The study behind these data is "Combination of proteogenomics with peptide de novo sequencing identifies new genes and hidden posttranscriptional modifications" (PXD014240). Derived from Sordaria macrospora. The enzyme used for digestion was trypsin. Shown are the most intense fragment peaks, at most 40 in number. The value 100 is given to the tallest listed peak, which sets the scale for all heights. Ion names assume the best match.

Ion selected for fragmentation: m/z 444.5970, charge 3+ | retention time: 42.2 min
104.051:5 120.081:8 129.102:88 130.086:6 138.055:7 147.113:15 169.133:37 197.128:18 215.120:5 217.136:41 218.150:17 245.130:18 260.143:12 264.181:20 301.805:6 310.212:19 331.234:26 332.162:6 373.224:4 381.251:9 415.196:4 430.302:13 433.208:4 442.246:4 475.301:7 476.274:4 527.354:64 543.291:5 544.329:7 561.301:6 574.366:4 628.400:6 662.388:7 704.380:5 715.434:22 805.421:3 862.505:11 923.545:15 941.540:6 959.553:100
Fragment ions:
immonium M 104.051
immonium F 120.081
y1-H2O 129.102
y1-NH3 130.086
y1 147.113
internal PV-CO 169.133
internal PV 197.128
a2 217.136
y2 218.150
b2 245.130
internal MK 260.143
y5^2 264.181
internal PVL 310.212
y3 331.234
internal PFS 332.162
b3 373.224
internal PVLA 381.251
y4 430.302
internal PFST 433.208
y5 527.354
y10^2 544.329
y6 628.400
b6 704.380
y7 715.434
b7 805.421
y8 862.505
y9-H2O 941.540
y9 959.553
Peptide candidates: {"IMKPFSTPVLAK": "very strong"}
Modified residues: none; Formula: C63H106N14O15S; Mass error: +0.7 ppm; Matched intensity: 89%; Bond coverage: 10 of 11; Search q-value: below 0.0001; Source protein: Mitogen-activated protein kinase (SMACR_09127, A0A8S8ZEY7); Species: Sordaria macrospora; Measured neutral mass: 1330.769 Da; Order not shown by the fragments: I1-M2